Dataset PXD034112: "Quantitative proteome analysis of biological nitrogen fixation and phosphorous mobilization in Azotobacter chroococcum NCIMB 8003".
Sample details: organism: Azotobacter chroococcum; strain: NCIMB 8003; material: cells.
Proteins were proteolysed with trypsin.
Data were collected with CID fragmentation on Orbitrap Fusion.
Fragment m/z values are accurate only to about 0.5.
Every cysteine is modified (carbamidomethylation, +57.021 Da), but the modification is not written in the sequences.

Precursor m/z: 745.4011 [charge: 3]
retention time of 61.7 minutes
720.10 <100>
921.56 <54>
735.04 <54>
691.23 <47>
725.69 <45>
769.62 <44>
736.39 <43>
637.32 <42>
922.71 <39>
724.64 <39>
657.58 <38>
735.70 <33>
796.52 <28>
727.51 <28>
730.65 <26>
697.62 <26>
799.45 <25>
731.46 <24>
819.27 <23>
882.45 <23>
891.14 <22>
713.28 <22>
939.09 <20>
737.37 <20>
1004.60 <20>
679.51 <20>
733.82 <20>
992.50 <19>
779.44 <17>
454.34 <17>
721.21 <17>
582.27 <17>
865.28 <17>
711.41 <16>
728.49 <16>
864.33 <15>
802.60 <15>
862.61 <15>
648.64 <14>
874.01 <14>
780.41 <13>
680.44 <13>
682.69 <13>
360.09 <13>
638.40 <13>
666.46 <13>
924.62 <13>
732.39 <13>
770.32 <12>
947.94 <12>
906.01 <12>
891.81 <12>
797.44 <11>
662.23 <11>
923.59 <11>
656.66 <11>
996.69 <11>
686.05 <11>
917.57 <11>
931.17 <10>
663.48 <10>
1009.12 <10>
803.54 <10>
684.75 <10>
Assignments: 637.32 -> y_6, 736.39 -> y_7, 921.56 -> y_9, 992.50 -> y_10, 582.27 -> y_12 2+, 691.23 -> y_14 2+, 720.10 -> y_15 2+, 769.62 -> y_16 2+, 862.61 -> y_18 2+, 891.14 -> y_19 2+, 1004.60 -> y_21 2+, 454.34 -> b_4, 796.52 -> b_8, 924.62 -> b_10, 657.58 -> b_14 2+, 686.05 -> b_15 2+, 799.45 -> b_17 2+, 1009.12 -> b_21 2+, 779.44 -> b_8-NH3, 638.40 -> y_6 13C, 737.37 -> y_7 13C, 797.44 -> b_8 13C, 922.71 -> y_9 13C
Ranking:
1. IINIGSVVGAM(ox)GNAGQVNYAAAK, probability 99%
Mods: oxidation on M11; Calculated mass: 2233.1525 Da; Explained intensity: 47%; Bond coverage: 14 of 22; Residues whose order the peaks leave open: N3-I4, S6-V7, G12-N13, N18-A21, A22-K23